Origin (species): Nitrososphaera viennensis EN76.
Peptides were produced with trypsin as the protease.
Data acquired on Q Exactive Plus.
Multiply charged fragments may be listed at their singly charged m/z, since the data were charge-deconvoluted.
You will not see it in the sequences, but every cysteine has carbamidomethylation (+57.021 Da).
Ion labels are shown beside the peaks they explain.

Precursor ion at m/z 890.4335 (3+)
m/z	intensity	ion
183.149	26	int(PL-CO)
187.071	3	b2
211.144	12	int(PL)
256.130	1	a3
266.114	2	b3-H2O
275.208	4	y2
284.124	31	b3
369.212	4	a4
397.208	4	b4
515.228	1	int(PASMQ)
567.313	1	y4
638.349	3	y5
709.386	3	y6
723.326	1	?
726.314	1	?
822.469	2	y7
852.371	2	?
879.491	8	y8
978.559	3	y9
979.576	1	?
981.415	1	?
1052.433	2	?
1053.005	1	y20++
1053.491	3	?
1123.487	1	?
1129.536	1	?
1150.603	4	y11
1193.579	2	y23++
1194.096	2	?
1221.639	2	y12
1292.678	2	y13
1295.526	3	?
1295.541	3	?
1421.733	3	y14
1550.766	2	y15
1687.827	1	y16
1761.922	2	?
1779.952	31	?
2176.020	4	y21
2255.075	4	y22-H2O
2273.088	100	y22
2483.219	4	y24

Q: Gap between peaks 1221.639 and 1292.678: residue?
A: Spacing 71.039 -> alanine (A), residue mass 71.037.

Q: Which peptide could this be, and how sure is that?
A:
1. DAPLPASMQAHEEAAGDVGLAAYEKK (99%)

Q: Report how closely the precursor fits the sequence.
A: The calculated m/z equals 890.4340; accordingly, the error equals -0.6 ppm.

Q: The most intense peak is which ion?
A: m/z 2273.088: y22, the last 22 residues (PASMQAHEEAAGDVGLAAYEKK), charge 1+.

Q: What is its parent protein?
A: Uncharacterized protein (NVIE_010650, A0A060HNZ6), residues 72 to 97.